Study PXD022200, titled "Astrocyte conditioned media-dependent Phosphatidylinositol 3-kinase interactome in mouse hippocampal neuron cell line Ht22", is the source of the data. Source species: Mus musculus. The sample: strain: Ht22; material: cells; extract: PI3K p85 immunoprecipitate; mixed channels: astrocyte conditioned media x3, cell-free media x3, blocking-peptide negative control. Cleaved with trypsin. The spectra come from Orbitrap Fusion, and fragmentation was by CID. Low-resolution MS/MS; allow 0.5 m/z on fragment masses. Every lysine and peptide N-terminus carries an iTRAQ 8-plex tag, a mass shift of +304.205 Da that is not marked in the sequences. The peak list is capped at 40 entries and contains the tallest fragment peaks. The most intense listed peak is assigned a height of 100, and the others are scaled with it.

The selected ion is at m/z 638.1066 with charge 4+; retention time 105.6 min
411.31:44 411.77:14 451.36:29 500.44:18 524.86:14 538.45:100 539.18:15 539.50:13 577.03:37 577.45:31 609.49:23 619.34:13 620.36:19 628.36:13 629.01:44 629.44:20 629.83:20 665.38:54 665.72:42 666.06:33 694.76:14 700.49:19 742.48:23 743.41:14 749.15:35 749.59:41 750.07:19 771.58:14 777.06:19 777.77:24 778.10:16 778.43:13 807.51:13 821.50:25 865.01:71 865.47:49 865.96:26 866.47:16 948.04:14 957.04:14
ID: N(deam)GFIQ(deam)SLKDDPSVSK
P(correct): 0.85
Other candidates: something unlisted (0.15)
PTMs: deamidation on N1 and deamidation on Q5 | Precursor mass error: -7.0 ppm | Intensity explained: 35% | Backbone bonds with an ion: 6 of 14 | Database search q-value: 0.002 | Taxon: Staphylococcus aureus | Order taken from the database: N1-L7, K8-D9, P11-S12
Ion assignments:
411.31: y5++
451.36: y1
524.86: b7-H2O++
538.45: y2
619.34: y3-H2O
620.36: y3-NH3
742.48: y8++
807.51: b9++
821.50: y5
865.01: b10++
948.04: b12-H2O++
957.04: b12++